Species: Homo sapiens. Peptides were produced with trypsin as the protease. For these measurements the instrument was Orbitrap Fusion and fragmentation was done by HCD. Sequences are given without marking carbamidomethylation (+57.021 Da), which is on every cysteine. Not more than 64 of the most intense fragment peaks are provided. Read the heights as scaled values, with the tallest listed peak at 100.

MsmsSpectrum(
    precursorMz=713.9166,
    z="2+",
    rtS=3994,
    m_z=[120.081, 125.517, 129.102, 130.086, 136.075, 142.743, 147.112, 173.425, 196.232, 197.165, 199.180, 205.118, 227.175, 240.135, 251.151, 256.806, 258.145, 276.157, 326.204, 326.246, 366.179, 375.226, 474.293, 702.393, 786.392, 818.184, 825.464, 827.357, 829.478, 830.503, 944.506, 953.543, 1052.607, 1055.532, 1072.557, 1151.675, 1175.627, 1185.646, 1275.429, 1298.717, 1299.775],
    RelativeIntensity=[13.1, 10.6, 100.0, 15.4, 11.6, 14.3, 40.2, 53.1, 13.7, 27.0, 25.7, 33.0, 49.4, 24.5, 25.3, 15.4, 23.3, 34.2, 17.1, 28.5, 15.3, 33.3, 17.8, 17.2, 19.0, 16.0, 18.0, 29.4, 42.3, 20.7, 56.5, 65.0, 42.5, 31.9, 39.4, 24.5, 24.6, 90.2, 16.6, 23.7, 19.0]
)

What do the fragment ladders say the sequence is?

The uncharged mass of the precursor at m/z 713.9166 (2+) is 1425.819 Da.

Reading from the C-terminal end, the y series starts at water plus a proton (19.018):
y1 147.112: +128.094 = K
y2 276.157: +129.045 = E
y3 375.226: +99.069 = V
y4 474.293: +99.067 = V
y ion 829.478: +355.185 = a stretch that the mass alone does not identify
y ion 944.506: +115.028 = D
y ion 1072.557: +128.051 = Q
y ion 1185.646: +113.089 = L/I
y ion 1298.717: +113.071 = L/I
From: last y ion; to: whole peptide (MH+); difference: 128.11 = K

b series, read from the N-terminus, starting from a proton (1.007):
b ion 953.543: +952.536 = a stretch that the mass alone does not identify
b ion 1052.607: +99.064 = V
b ion 1151.675: +99.068 = V
From the final b ion to the full peptide (MH+, water subtracted): 257.14 = possibly E + K, or R + T

Putting the steps together: KLLQD<355.185>VVEK. This is not a full sequence. Mass does not tell L from I, so L stands for either.

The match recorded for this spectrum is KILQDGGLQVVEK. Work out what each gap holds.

The gap of 355.185 is GGLQ, calculated 355.186.
Calculated mass 1425.819 Da; observed 1425.819 Da.

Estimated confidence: 0.99
Peak annotations:
- y1-H2O+, 129.102
- y1-NH3+, 130.086
- y1+, 147.112
- internal IL-CO, 199.180
- internal IL, 227.175
- y2-H2O+, 258.145
- y2+, 276.157
- y3+, 375.226
- y4+, 474.293
- y8+, 829.478
- y9+, 944.506
- b9+, 953.543
- b10+, 1052.607
- y10-NH3+, 1055.532
- y10+, 1072.557
- b11+, 1151.675
- y11+, 1185.646
- y12+, 1298.717